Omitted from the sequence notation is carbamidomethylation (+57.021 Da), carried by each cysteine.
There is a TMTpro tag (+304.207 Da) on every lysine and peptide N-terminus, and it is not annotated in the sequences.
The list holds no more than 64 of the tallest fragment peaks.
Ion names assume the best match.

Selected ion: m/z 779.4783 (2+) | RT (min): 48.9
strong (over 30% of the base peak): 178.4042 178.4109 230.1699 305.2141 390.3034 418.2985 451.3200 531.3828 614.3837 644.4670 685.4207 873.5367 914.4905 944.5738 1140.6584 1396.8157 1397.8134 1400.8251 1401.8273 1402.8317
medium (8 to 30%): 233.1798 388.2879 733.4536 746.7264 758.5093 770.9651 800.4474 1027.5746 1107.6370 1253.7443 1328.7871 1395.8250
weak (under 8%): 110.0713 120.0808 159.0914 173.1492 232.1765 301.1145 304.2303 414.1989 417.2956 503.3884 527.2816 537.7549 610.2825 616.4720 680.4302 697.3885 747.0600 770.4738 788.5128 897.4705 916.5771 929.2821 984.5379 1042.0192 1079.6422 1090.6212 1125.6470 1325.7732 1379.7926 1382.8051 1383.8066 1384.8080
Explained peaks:
y1 +K: 451.3200
y2 +Y: 614.3837
y3 +A: 685.4207
y4 +D: 800.4474
y5 +N: 914.4905
y6 +I: 1027.5746
y7 +L: 1140.6584
b1 +I: 418.2985
b2 +L: 531.3828
b3 +I: 644.4670
b4 +N: 758.5093
b5 +D: 873.5367
b6 +A: 944.5738
b7 +Y: 1107.6370
y5-NH3: 897.4705
a1: 390.3034
a2: 503.3884
a3: 616.4720
a6: 916.5771
a7: 1079.6422
precursor-H2O^2: 770.4738
precursor-NH3^2: 770.9651
internal NDA: 301.1145
internal INDA: 414.1989
intact tag: 305.2141
Proposed peptide: ILINDAYK
Conf.: confident, 99%
Also possible: none found
Mods: only the fixed ones
Chemical formula: C60[13C]14H122N12[15N]4O19
Calculated monoisotopic mass: 1556.9423 Da
Matched intensity: 59%
Bond coverage: 7 of 7
Order not shown by the fragments: none

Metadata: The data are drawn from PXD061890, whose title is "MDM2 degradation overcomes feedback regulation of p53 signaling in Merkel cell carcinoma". The specimen is from Homo sapiens. The peptides result from digestion with trypsin. Instrument: Orbitrap Fusion Lumos; fragmentation: HCD.